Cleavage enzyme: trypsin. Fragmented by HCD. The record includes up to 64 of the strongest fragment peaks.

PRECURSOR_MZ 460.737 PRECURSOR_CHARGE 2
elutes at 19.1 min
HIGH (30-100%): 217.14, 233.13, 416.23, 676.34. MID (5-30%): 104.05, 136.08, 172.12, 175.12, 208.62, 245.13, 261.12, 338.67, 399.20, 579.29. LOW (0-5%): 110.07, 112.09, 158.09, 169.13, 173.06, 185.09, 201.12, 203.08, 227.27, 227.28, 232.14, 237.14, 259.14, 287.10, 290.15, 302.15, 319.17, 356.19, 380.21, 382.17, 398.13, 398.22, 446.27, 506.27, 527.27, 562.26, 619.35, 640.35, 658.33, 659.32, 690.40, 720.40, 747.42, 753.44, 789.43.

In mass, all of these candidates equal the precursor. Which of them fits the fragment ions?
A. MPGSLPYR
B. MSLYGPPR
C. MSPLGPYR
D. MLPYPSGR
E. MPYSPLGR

The answer is D. b and y ion matches: 2 for A, 2 for B, 2 for C, 11 for D and 3 for E.

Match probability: 99%
Annotated peaks:
104.05,imm(M)
112.09,imm(R-NH3)
136.08,imm(Y)
158.09,y1-NH3
175.12,y1
185.09,internal-PS
208.62,y4++
217.14,a2
232.14,y2
233.13,internal-PY-CO
245.13,b2
261.12,internal-PY
290.15,y5++
302.15,y3-NH3
319.17,y3
338.67,y6++
398.22,y4-H2O
399.20,y4-NH3
416.23,y4
562.26,y5-NH3
579.29,y5
658.33,y6-H2O
659.32,y6-NH3
676.34,y6
789.43,y7